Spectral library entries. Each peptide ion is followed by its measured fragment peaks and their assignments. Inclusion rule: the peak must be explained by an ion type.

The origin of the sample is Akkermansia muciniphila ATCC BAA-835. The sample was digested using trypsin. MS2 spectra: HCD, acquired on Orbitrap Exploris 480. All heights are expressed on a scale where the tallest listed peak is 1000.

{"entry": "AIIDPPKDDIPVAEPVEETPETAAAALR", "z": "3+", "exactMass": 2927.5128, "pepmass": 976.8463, "data": [[157.134, 119, "a2"], [169.133, 237, "internal PV-CO"], [171.113, 62, "internal VA"], [175.119, 82, "y1"], [185.129, 135, "b2"], [197.129, 219, "internal PV"], [201.087, 38, "internal AE"], [226.154, 41, "internal PK"], [227.102, 57, "internal EP"], [229.117, 64, "internal ID"], [268.165, 123, "internal PVA"], [288.203, 40, "y2"], [326.170, 196, "internal IDP"], [359.243, 44, "y3"], [360.141, 60, "internal EET"], [397.208, 152, "internal PVAE"], [413.238, 76, "b4"], [430.278, 47, "y4"], [450.249, 93, "y9^2"], [455.211, 160, "internal EPVE"], [500.774, 45, "y10^2"], [501.307, 43, "y5"], [556.259, 158, "internal PVEET"], [572.353, 64, "y6"], [588.319, 107, "b11^2"], [637.850, 41, "b12^2"], [666.346, 200, "internal PPKDDI"], [673.395, 126, "y7"], [718.869, 104, "y14-H2O^2"], [727.879, 236, "y14^2"], [728.377, 301, "y14^2 13C"], [891.481, 56, "b17-H2O^2"], [891.983, 73, "b17-H2O^2 13C"], [899.495, 1000, "y9"], [965.493, 121, "b9"], [971.162, 50, "p-NH3^3"], [1000.543, 289, "y10"], [1078.579, 399, "b10"], [1129.582, 227, "y11"], [1240.618, 66, "y12-H2O"], [1258.630, 278, "y12"], [1274.696, 85, "b12"], [1275.701, 89, "b12 13C"], [1345.741, 45, "b13"], [1346.743, 66, "b13 13C"], [1357.701, 69, "y13"], [1358.698, 72, "y13 13C"], [1454.752, 271, "y14"], [1474.786, 149, "b14"], [1475.782, 224, "b14 13C"]]}
Confidence in the match: 99%

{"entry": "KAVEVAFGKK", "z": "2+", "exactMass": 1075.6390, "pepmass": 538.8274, "data": [[101.107, 85, "a1"], [129.102, 1000, "y1-H2O"], [130.086, 162, "y1-NH3"], [147.113, 258, "y1"], [183.113, 56, "b2-NH3"], [200.139, 74, "b2"], [257.196, 72, "y2-H2O"], [275.208, 271, "y2"], [299.207, 52, "b3"], [332.228, 60, "y3"], [333.193, 34, "internal FGK"], [399.224, 32, "internal AVEV"], [411.224, 38, "b4-NH3"], [439.260, 29, "y8^2"], [474.778, 44, "y9^2"], [479.300, 73, "y4"], [527.312, 46, "b5"], [529.819, 56, "p-H2O^2"], [530.315, 272, "p-NH3^2"], [550.333, 113, "y5"], [598.352, 49, "b6"], [649.405, 153, "y6"], [728.393, 43, "b7-NH3"], [745.419, 67, "b7"], [760.432, 33, "y7-H2O"], [761.416, 381, "y7-NH3"], [778.445, 252, "y7"], [802.439, 55, "b8"], [877.513, 502, "y8"], [930.542, 96, "b9"], [948.551, 517, "y9"]]}
Confidence in the match: 99%

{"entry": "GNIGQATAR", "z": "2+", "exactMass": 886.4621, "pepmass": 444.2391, "data": [[112.087, 61, "imm R-NH3"], [129.113, 27, "imm R"], [155.045, 72, "b2-NH3"], [158.093, 86, "y1-NH3"], [172.072, 298, "b2"], [175.119, 479, "y1"], [229.129, 32, "y2-NH3"], [246.157, 26, "y2"], [257.161, 48, "a3"], [264.650, 32, "y5-H2O^2"], [268.128, 27, "b3-NH3"], [299.171, 37, "internal IGQ"], [325.151, 63, "b4-NH3"], [347.203, 73, "y3"], [358.704, 21, "y7^2"], [418.242, 211, "y4"], [528.284, 28, "y5-H2O"], [546.302, 196, "y5"], [585.302, 22, "y6-H2O"], [586.290, 103, "y6-NH3"], [603.320, 1000, "y6"], [716.406, 166, "y7"]]}
Confidence in the match: 99%

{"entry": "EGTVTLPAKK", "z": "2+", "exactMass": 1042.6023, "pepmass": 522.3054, "data": [[102.055, 54, "a1"], [129.102, 241, "y1-H2O"], [130.086, 50, "y1-NH3"], [147.113, 122, "y1"], [159.076, 33, "a2"], [169.061, 65, "b2-H2O"], [169.096, 33, "internal PA"], [173.128, 109, "internal TV-CO"], [183.113, 17, "internal TV-H2O"], [187.071, 68, "b2"], [187.144, 13, "internal TL-CO"], [200.140, 31, "internal AK"], [201.123, 51, "internal TV"], [215.139, 22, "internal TL"], [257.197, 19, "y2-H2O"], [260.124, 19, "a3"], [270.108, 175, "b3-H2O"], [275.208, 91, "y2"], [288.119, 146, "b3"], [297.192, 269, "internal PAK"], [346.245, 44, "y3"], [359.189, 36, "a4"], [369.176, 114, "b4-H2O"], [369.749, 12, "y7-H2O^2"], [378.754, 43, "y7^2"], [383.232, 15, "internal TLPA"], [387.189, 14, "b4"], [410.275, 28, "internal LPAK"], [420.271, 82, "y8-H2O^2"], [425.288, 46, "y4-H2O"], [429.277, 50, "y8^2"], [443.297, 932, "y4"], [448.779, 45, "y9-H2O^2"], [457.789, 56, "y9^2"], [470.224, 151, "b5-H2O"], [488.230, 16, "b5"], [513.303, 407, "p-H2O^2"], [556.382, 314, "y5"], [583.308, 39, "b6-H2O"], [657.429, 1000, "y6"], [756.498, 262, "y7"], [857.544, 80, "y8"], [897.508, 20, "b9"], [914.566, 59, "y9"]]}
Confidence in the match: 90%

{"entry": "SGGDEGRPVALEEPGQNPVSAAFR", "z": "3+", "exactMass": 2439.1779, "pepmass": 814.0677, "data": [[101.071, 41, "imm Q"], [102.055, 90, "imm E"], [145.061, 28, "b2"], [155.081, 39, "internal PG"], [157.135, 29, "internal AL-CO"], [169.133, 59, "internal PV-CO"], [175.119, 74, "y1"], [185.128, 38, "internal AL"], [197.129, 30, "internal PV"], [241.083, 27, "internal EE-H2O"], [243.135, 40, "internal LE"], [259.092, 83, "internal EE"], [283.140, 190, "internal PGQ"], [317.110, 27, "b4"], [322.187, 45, "y2"], [372.177, 28, "internal LEE"], [374.211, 117, "y7^2"], [393.229, 71, "y3"], [397.183, 196, "internal PGQN"], [431.232, 33, "y8^2"], [463.721, 97, "b10^2"], [486.257, 45, "y9-H2O^2"], [520.262, 77, "b11^2"], [551.294, 263, "y5"], [563.786, 147, "y11-NH3^2"], [572.299, 873, "y11^2"], [584.783, 118, "b12^2"], [636.819, 31, "y12^2"], [640.303, 32, "b13-H2O^2"], [649.307, 51, "b13^2"], [650.365, 93, "y6"], [659.274, 121, "b7"], [747.415, 1000, "y7"], [790.374, 43, "b16^2"], [808.067, 32, "p-H2O^3"], [808.391, 44, "p-NH3^3"], [827.401, 32, "a9"], [847.393, 28, "b17^2"], [855.397, 128, "b9"], [861.459, 434, "y8"], [926.434, 266, "b10"], [989.513, 76, "y9"], [1011.521, 39, "a11"], [1039.516, 205, "b11"], [1046.535, 181, "y10"], [1062.538, 28, "y20^2"], [1126.559, 61, "y11-NH3"], [1140.564, 38, "a12"], [1143.590, 584, "y11"], [1168.559, 285, "b12"], [1269.610, 186, "a13"], [1272.629, 61, "y12"], [1279.591, 32, "b13-H2O"], [1297.601, 882, "b13"], [1401.667, 39, "y13"], [1693.778, 28, "b17"]]}
Confidence in the match: 99%